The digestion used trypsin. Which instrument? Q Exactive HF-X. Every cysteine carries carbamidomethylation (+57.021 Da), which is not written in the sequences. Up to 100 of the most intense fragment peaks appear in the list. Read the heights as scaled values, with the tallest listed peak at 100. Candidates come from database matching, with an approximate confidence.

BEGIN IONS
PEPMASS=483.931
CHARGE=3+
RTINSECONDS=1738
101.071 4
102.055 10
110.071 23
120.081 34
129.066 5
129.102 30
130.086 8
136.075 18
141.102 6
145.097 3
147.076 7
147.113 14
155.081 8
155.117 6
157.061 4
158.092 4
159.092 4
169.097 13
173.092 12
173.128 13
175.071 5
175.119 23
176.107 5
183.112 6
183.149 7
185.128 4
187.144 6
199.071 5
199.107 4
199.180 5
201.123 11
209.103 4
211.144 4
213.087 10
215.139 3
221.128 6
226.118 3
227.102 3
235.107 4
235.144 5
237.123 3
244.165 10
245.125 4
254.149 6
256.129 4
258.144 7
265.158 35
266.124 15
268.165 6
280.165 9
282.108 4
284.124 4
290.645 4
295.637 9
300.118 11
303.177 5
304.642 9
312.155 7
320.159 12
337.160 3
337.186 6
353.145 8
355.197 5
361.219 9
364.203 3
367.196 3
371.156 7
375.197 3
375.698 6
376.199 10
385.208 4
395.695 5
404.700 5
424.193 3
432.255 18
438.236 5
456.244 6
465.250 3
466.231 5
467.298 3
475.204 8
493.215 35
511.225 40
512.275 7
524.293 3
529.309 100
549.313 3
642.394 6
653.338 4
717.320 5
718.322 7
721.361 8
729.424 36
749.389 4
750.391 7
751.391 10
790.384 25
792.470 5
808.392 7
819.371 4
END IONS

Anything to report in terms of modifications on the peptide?
None to report.

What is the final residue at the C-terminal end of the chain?
That is arginine (R).

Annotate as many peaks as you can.
* 175.119 = y1 +R
* 361.219 = y3 +VS
* 432.255 = y4 +A
* 529.309 = y5 +P
* 265.158 = y5(2+)
* 642.394 = y6 +L
* 729.424 = y7 +S
* 266.124 = b2 +HQ
* 337.160 = b3 +A
* 424.193 = b4 +S
* 511.225 = b5 +S
* 304.642 = b6(2+) +P
* 721.361 = b7 +I
* 808.392 = b8 +S
* 404.700 = b8(2+)
* 158.092 = y1-17
* 245.125 = y2-17
* 493.215 = b5-18
* 295.637 = b6-18(2+)
* 790.384 = b8-18
* 395.695 = b8-18(2+)
* 141.102 = int PA-28
* 147.076 = int SS-28
* 157.061 = int SS-18
* 169.097 = int PA
* 173.128 = int IS-28
* 175.071 = int SS
* 183.112 = int IS-18
* 183.149 = int PI-28
* 201.123 = int IS
* 211.144 = int PI
* 258.144 = int AVS
* 268.165 = int PAV
* 355.197 = int PAVS
* 385.208 = int SSPI
* 101.071 = immonium Q
* 110.071 = immonium H

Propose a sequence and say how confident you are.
{"HQASSPISLPAVSR": "very strong, 99%"}

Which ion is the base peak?
m/z 529.309, ion y5, the last 5 residues (PAVSR), charge 1+.

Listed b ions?
b2, b3, b4, b5, b6, b7 and b8.

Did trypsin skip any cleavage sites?
Zero.